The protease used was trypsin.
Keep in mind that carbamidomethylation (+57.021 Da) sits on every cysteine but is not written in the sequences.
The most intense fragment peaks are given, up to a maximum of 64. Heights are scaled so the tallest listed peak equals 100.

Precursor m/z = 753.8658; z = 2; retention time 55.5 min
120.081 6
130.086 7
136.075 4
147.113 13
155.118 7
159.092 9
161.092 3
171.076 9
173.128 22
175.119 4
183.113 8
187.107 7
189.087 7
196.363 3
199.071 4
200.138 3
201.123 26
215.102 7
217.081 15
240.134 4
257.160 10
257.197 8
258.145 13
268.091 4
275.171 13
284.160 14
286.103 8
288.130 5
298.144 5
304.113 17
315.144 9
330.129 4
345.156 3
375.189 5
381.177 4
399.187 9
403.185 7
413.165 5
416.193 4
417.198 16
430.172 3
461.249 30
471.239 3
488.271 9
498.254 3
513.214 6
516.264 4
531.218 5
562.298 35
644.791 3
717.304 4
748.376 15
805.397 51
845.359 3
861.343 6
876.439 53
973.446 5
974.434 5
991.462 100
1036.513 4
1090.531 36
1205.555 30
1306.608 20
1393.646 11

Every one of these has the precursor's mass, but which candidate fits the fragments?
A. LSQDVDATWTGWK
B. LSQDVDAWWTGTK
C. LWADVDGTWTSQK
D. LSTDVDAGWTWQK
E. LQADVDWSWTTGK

D
b and y ions matched to peaks: 4 for A, 4 for B, 3 for C, 15 for D and 2 for E.

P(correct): 99%
Ions assigned: 130.09 (y(1)-NH3); 147.11 (y(1)); 159.09 (W immonium); 161.09 (internal ST-CO); 171.08 (internal ST-H2O); 173.13 (a(2)); 183.11 (b(2)-H2O); 187.11 (internal DV-CO); 189.09 (internal ST); 199.07 (internal TD-H2O); 201.12 (b(2)); 215.10 (internal DV); 217.08 (internal TD); 257.16 (y(2)-H2O); 258.15 (y(2)-NH3); 275.17 (y(2)); 284.16 (b(3)-H2O); 286.10 (internal STD-H2O); 304.11 (internal STD); 315.14 (internal WQ); 330.13 (internal DVD); 345.16 (internal GWT); 399.19 (b(4)-H2O); 403.19 (internal STDV); 416.19 (internal TWQ); 417.20 (b(4)); 430.17 (internal DAGW); 461.25 (y(3)); 488.27 (a(5)); 498.25 (b(5)-H2O); 516.26 (b(5)); 562.30 (y(4)); 748.38 (y(5)); 805.40 (y(6)); 876.44 (y(7)); 973.45 (y(8)-H2O); 974.43 (y(8)-NH3); 991.46 (y(8)); 1090.53 (y(9)); 1205.56 (y(10)); 1306.61 (y(11)); 1393.65 (y(12))